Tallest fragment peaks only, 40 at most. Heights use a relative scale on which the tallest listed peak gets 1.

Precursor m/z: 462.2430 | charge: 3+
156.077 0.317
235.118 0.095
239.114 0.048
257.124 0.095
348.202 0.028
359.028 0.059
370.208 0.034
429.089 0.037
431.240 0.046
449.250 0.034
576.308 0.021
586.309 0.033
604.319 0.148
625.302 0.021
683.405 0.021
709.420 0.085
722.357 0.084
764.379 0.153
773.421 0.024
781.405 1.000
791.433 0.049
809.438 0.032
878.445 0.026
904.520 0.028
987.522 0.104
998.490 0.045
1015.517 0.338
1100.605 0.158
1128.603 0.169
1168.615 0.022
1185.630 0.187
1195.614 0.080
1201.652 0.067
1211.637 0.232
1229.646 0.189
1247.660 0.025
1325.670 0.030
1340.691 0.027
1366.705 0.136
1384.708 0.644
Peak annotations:
156.08: y(1)
257.12: y(2)
370.21: y(3)
604.32: y(5)
781.41: b(6)
1015.52: b(8)
1128.60: b(9)
1229.65: b(10)
239.11: y(2)-H2O
586.31: y(5)-H2O
764.38: b(6)-NH3
998.49: b(8)-NH3
1211.64: b(10)-H2O
987.52: a(8)
1100.61: a(9)
1201.65: a(10)
1384.71: precursor
235.12: int(PH)
348.20: int(PHL)
449.25: int(PHLT)
625.30: int(PRQQD)
722.36: int(PRQQDP)
Leading candidate: RPRQQDPHLTH (prob. 99%)
Modifications: none | Error: -3.5 ppm | Protein: Leukocyte receptor cluster member 1 (LENG1, Q96BZ8) | Protein positions: 254-264 | Precursor neutral mass: 1383.707 Da

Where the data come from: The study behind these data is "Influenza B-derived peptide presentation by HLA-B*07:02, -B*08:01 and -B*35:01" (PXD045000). Derived from Homo sapiens. Sample details: strain: C1R.B*07:02; material: B-lymphoblastoid cells; genotype: transfected with HLA-B*07:02; treatment: uninfected; extract: HLA class I peptides immunopurified with W6/32 antibody; fraction: pool 5. Digestion: none; peptides measured without protease treatment. Instrument for these spectra: Q Exactive.